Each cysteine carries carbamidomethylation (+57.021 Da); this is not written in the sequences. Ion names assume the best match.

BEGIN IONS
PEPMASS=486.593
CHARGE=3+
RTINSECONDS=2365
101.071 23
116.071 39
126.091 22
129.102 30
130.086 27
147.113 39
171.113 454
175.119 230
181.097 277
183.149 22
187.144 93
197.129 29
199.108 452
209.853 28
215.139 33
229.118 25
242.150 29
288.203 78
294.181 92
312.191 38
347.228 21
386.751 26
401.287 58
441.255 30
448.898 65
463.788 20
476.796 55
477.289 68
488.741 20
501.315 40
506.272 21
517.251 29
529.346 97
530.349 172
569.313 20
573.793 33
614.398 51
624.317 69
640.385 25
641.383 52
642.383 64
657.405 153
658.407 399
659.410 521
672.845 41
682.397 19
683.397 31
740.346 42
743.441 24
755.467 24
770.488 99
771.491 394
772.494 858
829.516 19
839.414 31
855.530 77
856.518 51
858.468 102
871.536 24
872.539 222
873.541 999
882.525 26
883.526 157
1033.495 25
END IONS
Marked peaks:
147.11 → y1+
347.23 → y3+
740.35 → y6+
839.41 → y7+
488.74 → y8++
1033.50 → y9+
517.25 → y9++
573.79 → y10++
624.32 → y11++
672.85 → y12++
448.90 → y12+++
312.19 → b3+
129.10 → y1-H2O+
130.09 → y1-NH3+
294.18 → b3-H2O+
183.15 → a2+
Likeliest peptide: LPTLGHVDYDSLK (prob. 90%)
PTMs: none; Molecular formula: C66H104N16O21; Explained intensity: 8%; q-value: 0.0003; Residues whose order the peaks leave open: D8-D10, S11-L12

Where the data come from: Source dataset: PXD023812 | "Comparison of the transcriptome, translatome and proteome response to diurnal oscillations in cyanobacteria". Taxon: Synechocystis sp. PCC 6803 substr. GT-I. Experimental condition: strain: PCC 6803 substrain GT-I; material: cells; medium: BG-11; setting: turbidostat photobioreactor, artificial day-night light regime, 7% CO2. The digest was prepared with trypsin. Instrument = Q Exactive HF; fragmentation = HCD.